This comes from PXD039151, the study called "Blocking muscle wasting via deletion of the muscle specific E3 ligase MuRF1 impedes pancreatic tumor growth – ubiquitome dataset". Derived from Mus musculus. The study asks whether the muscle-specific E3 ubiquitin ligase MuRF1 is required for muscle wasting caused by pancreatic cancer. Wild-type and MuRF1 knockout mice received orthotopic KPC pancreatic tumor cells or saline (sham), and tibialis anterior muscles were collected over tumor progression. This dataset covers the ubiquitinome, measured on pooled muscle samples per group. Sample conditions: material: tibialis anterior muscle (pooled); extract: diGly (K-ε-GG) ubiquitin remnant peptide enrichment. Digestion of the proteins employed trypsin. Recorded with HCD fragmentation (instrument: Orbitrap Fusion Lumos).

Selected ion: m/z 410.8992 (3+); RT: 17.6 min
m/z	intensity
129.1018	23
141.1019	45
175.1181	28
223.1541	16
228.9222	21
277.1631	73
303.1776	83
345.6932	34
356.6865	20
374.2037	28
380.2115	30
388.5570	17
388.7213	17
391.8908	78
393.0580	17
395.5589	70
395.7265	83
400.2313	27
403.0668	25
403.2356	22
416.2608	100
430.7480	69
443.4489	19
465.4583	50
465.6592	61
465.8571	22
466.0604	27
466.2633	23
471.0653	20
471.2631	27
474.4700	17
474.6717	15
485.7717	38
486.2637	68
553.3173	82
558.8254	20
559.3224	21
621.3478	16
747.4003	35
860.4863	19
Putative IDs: {"K[GG]QLGHHIGAR": 0.99}
PTMs: a diglycine remnant of ubiquitin on K1
Chemical formula: C52H87N21O14
Matched intensity: 41%
Backbone bonds with an ion: 7 of 9
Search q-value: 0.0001
From protein: Nebulin (Neb, A0A571BF58)
Stretches of unproven order: K1-Q2, G8-A9
Fragment ions: 175.1181 = y1, 277.1631 = y5 2+, 303.1776 = y3, 345.6932 = y6 2+, 374.2037 = y7 2+, 416.2608 = y4, 430.7480 = y8 2+, 486.2637 = y9-NH3 2+, 553.3173 = y5, 747.4003 = y7, 860.4863 = y8